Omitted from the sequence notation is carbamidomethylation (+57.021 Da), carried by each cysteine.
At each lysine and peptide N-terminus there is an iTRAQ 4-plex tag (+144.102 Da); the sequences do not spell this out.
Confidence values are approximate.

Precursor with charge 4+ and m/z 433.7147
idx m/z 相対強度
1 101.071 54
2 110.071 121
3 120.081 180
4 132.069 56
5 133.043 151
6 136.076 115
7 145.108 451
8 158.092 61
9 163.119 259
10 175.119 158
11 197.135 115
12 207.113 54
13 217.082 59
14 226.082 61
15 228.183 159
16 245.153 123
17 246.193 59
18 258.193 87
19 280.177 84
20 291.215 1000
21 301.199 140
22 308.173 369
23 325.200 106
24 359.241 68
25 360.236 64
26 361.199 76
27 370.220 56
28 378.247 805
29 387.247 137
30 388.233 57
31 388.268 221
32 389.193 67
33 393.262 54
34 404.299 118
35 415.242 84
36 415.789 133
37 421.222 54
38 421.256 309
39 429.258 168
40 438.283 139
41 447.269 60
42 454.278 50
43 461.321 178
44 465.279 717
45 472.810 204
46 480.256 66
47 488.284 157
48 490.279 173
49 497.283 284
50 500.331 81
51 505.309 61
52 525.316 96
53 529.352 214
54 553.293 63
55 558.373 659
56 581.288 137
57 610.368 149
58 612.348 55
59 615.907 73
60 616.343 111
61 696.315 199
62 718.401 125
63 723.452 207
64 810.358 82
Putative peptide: YICDNQDTISSK
Probability: 98%
PTMs: only the fixed ones
Molecular formula: C67[13C]6H118N18[15N]2O26S
Cleavages seen: 8 of 11
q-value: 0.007
From protein: Albumin (ALB, P02769)
Residues: 286-297
Neutral mass: 1730.830 Da
Residues the ladder does not order: Q6-I9
Identified fragments: 101.071 imm. Q, 133.043 imm. C(cam), 136.076 imm. Y, 145.108 whole tag, 280.177 a1, 291.215 y1, 308.173 b1, 360.236 y2-H2O, 378.247 y2, 393.262 a2, 421.256 b2, 447.269 y3-H2O, 465.279 y3, 553.293 a3, 581.288 b3, 696.315 b4, 810.358 b5

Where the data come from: Taxonomy: Mus musculus. Recorded for this sample: material: sperm; itraq mix: Cmtm4 knockout and wild type. Digestion was done with trypsin. MS used: Q Exactive.